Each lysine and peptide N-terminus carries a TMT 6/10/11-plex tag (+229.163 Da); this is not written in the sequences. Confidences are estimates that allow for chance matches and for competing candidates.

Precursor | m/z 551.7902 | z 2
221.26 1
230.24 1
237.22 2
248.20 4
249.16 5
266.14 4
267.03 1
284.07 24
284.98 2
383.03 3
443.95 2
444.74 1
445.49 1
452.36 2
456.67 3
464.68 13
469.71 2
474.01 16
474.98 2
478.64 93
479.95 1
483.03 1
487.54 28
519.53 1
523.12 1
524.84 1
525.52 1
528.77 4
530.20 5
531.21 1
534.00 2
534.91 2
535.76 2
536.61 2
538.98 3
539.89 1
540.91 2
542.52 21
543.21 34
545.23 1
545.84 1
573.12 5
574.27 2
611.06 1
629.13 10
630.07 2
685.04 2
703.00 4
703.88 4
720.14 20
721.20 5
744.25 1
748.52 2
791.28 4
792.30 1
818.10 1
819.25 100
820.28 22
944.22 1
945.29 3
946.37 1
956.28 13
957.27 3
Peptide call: EDVFVHQ - confident
Modified residues: only the fixed ones; Formula: C47[13C]4H76N11[15N]O15; Precursor mass error: +0.1 ppm; Intensity explained: 69%; Bond coverage: 5 of 6; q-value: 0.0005; Cleavage: one end was not made by the enzyme; Order taken from the database: E1-D2
Fragment assignments:
y(2)	284.07
y(3)	383.03
b(2)	474.01
b(2) M+1	474.98
b(6)++	478.64
y(4)	530.20
y(4) M+1	531.21
precursor-H2O++	542.52
b(3)	573.12
b(3) M+1	574.27
y(5)	629.13
y(5) M+1	630.07
b(4)	720.14
b(4) M+1	721.20
a(5)	791.28
b(5)	819.25
b(5) M+1	820.28
b(6)	956.28
b(6) M+1	957.27

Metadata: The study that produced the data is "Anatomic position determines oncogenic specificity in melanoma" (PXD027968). Taxonomy: Homo sapiens. Experimental condition: strain: WM3918; material: melanoma cells; genotype: CRKL overexpression; extract: anti-V5 immunoprecipitation; multiplexed groups: V5-tagged CRKL bait (6 replicates) and untagged CRKL control (5 replicates). Digested with trypsin. Peptides were fragmented with CID and the spectra were recorded on Orbitrap Fusion Lumos. MS2 resolution: low (0.5 m/z tolerance).